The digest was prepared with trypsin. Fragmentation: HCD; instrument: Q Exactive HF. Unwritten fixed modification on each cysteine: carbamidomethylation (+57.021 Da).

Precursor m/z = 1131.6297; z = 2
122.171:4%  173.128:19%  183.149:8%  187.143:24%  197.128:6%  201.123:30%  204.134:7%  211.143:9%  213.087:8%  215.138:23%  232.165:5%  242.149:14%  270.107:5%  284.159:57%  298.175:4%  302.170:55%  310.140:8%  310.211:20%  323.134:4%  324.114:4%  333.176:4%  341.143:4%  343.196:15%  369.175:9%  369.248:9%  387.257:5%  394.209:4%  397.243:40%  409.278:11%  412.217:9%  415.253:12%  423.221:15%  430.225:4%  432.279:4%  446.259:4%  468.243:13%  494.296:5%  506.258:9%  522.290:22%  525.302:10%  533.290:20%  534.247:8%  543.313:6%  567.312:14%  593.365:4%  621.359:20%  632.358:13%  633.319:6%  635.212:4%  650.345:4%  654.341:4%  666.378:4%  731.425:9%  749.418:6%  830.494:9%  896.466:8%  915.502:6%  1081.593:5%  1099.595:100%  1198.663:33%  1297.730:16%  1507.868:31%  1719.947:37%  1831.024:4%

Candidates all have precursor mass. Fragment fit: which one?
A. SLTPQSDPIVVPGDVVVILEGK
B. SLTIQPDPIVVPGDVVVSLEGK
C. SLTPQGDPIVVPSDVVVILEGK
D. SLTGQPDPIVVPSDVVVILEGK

Option B, SLTIQPDPIVVPGDVVVSLEGK. Matched fragment ions of the b and y series: 5 for A, 16 for B, 5 for C and 5 for D.

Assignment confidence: 99%
Matched peaks:
* 1099.595 = y11
* 284.159 = b3-H2O
* 302.170 = b3
* 397.243 = b4-H2O
* 1719.947 = y17
* 1198.663 = y12
* 1507.868 = y15
* 201.123 = b2
* 187.143 = internal LT-CO
* 215.138 = internal LT
* 522.290 = internal PDPIV
* 621.359 = internal PDPIVV
* 533.290 = y5
* 310.211 = internal PIV
* 173.128 = a2
* 1297.730 = y13
* 423.221 = internal PDPI
* 343.196 = internal TIQ
* 567.312 = internal PGDVVV
* 242.149 = internal IQ
* 468.243 = internal PGDVV
* 632.358 = y6
* 415.253 = b4
* 409.278 = internal PIVV
* 525.302 = b5-H2O
* 731.425 = y7
* 211.143 = internal PI
* 369.175 = internal VPGD
* 830.494 = y8
* 183.149 = internal PI-CO
* 213.087 = internal PD
* 310.140 = internal PDP
* 204.134 = y2
* 915.502 = y18-H2O(2+)
* 543.313 = b5
* 197.128 = internal VP
* 387.257 = a4
* 270.107 = internal PGD
* 1081.593 = y11-H2O
* 333.176 = y3
* 446.259 = y4
* 341.143 = internal QPD